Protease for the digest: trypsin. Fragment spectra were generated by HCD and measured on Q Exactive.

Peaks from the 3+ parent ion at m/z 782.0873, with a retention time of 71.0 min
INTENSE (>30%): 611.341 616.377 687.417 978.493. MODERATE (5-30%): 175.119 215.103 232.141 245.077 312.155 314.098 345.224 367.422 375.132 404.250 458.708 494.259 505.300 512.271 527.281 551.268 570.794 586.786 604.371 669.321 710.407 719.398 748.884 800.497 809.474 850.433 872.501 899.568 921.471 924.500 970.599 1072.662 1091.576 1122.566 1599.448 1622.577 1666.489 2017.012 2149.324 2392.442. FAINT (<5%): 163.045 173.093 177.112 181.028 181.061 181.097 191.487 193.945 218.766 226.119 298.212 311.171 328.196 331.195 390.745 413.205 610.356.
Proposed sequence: TPDVVVVVDESLIGAMDVTSGLK
Match probability: 0.99
Elemental formula: C102H174N24O36S
Intensity explained: 49%
From protein: Pyruvate/ketoisovalerate oxidoreductases common subunit gamma (COPRO5265_1199, B5Y9R0)
Fragment matches:
m/z 404.250: y4
m/z 505.300: y5
m/z 604.371: y6
m/z 719.398: y7
m/z 850.433: y8
m/z 921.471: y9
m/z 978.493: y10
m/z 1091.576: y11
m/z 413.205: b4
m/z 512.271: b5
m/z 611.341: b6
m/z 710.407: b7
m/z 809.474: b8
m/z 924.500: b9
m/z 181.097: b2-H2O
m/z 494.259: b5-H2O
m/z 1122.566: b11-H2O
m/z 215.103: internal DV
m/z 245.077: internal DE
m/z 298.212: internal VVV
m/z 312.155: internal PDV
m/z 375.132: internal GAMD